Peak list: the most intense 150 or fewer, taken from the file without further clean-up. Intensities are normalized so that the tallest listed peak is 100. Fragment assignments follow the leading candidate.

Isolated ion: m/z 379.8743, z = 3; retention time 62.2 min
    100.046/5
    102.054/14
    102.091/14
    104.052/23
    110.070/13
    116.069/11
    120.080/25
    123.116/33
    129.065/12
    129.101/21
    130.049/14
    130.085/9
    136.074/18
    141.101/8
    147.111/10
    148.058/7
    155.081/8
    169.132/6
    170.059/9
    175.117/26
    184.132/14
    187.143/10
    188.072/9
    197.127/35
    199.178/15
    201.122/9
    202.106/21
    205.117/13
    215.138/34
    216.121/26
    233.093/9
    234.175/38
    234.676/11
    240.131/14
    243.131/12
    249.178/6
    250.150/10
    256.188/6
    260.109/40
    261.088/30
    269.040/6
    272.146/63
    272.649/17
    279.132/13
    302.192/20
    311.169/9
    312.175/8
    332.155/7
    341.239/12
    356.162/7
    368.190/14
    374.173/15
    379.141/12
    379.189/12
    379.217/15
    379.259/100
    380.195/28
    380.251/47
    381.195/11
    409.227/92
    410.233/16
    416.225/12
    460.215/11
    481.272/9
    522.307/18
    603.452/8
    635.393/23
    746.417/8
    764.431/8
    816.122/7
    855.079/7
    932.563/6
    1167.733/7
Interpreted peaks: 175.12: y1, 409.23: y3, 205.12: y3^2, 522.31: y4, 635.39: y5, 764.43: y6, 243.13: b2, 374.17: b3, 746.42: y6-H2O, 356.16: b3-H2O, 102.05: a1, 215.14: a2, 104.05: immonium M, 110.07: immonium H, 410.23: y3+i
Top candidate: EIMEIIPHR (confidence 0.99)
Mods: none; Formula: C50H84N14O14S; Precursor error: -0.1 ppm; From protein: Beta-hydroxyacyl-ACP dehydratase (GXM18_27745, A0ABX6JFG6); Organism: Blautia producta; Precursor neutral mass: 1136.601 Da

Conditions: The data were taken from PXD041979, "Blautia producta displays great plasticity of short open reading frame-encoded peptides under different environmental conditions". Taxon: Blautia producta ATCC 27340 = DSM 2950. Recorded for this sample: strain: DSM 2950; genome: CP039126; material: cells; time: exponential phase; medium: YCFA; extract: low-molecular-weight fraction, basic depletion (ACN/TEAB). Digestion was done with trypsin. How were the ions fragmented? By HCD.